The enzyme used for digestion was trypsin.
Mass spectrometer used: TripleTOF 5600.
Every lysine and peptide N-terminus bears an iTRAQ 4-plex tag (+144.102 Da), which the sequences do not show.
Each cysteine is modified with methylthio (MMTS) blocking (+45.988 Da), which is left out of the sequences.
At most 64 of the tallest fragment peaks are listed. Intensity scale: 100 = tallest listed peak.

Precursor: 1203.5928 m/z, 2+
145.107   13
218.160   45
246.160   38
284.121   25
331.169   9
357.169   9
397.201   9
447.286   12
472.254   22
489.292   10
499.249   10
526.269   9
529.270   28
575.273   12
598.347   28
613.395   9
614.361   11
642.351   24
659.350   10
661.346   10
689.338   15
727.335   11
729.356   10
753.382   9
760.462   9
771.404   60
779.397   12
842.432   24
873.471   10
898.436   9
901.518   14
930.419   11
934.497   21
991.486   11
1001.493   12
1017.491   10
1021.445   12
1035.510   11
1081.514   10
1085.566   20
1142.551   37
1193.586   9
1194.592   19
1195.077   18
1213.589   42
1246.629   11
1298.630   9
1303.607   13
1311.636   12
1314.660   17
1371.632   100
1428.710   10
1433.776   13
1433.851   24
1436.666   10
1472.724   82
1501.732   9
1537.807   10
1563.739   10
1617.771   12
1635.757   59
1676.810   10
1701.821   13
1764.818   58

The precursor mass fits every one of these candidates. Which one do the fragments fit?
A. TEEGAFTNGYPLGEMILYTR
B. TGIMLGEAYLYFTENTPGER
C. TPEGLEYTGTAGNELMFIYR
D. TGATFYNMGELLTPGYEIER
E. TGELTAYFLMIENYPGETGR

Choice C, TPEGLEYTGTAGNELMFIYR.

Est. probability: 0.99
Annotated peaks: 218.160 a1; 246.160 b1; 472.254 b3; 529.270 b4; 614.361 a5; 642.351 b5; 753.382 b6-H2O; 771.404 b6; 1017.491 b8-H2O; 1035.510 b8; 1085.566 y8; 1142.551 y9; 1193.586 b10; 1194.592 parent-H2O++; 1195.077 parent-NH3++; 1213.589 y10; 1246.629 b11-H2O; 1303.607 b12-H2O; 1314.660 y11; 1472.724 y13; 1617.771 y14-H2O; 1635.757 y14; 1764.818 y15